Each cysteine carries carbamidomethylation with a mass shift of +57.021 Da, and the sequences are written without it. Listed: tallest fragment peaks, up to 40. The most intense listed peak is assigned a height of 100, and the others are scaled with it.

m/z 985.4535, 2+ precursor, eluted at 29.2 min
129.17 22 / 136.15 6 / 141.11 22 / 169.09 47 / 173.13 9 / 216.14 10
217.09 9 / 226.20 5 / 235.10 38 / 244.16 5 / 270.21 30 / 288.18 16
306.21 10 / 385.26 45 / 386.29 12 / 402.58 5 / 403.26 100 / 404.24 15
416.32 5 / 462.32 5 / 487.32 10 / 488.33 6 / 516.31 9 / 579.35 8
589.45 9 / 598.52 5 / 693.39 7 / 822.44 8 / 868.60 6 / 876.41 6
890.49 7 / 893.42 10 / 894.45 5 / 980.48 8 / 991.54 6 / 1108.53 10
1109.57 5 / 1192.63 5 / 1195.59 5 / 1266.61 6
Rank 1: SKEAYNEASQSASTLPATD
Confidence: almost certain
Close rivals: none in contention
Mass error: +0.6 ppm; Share of listed intensity explained: 65%; Cleavages seen: 14 of 18; Protein: 14-3-3 domain-containing protein (A0A913XGI1); Residues: 149-167; Measured neutral mass: 1968.892 Da
Assignments:
129.17 22 <none> / 136.15 6 <Imm-Y> / 141.11 22 <none> / 169.09 47 <none> / 173.13 9 <none> / 216.14 10 <b(2)>
217.09 9 <none> / 226.20 5 <none> / 235.10 38 <y(2)> / 244.16 5 <none> / 270.21 30 <none> / 288.18 16 <y(3)-H2O>
306.21 10 <y(3)> / 385.26 45 <y(4)-H2O> / 386.29 12 <y(4)-H2O M+1> / 402.58 5 <none> / 403.26 100 <y(4)> / 404.24 15 <y(4) M+1>
416.32 5 <b(4)> / 462.32 5 <none> / 487.32 10 <none> / 488.33 6 <none> / 516.31 9 <y(5)> / 579.35 8 <b(5)>
589.45 9 <b(11)-H2O++> / 598.52 5 <b(11)++> / 693.39 7 <b(6)> / 822.44 8 <b(7)> / 868.60 6 <b(17)++> / 876.41 6 <b(8)-NH3>
890.49 7 <none> / 893.42 10 <b(8)> / 894.45 5 <b(8) M+1> / 980.48 8 <b(9)> / 991.54 6 <none> / 1108.53 10 <b(10)>
1109.57 5 <b(10) M+1> / 1192.63 5 <none> / 1195.59 5 <b(11)> / 1266.61 6 <b(12)>

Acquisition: The sample comes from Exaiptasia diaphana. Conditions of this sample: material: host tissue fraction (symbionts removed). Enzyme: trypsin. Precursors were fragmented using HCD; instrument: Orbitrap Fusion Lumos. Fragments were measured at unit resolution, so match them within 0.5 m/z.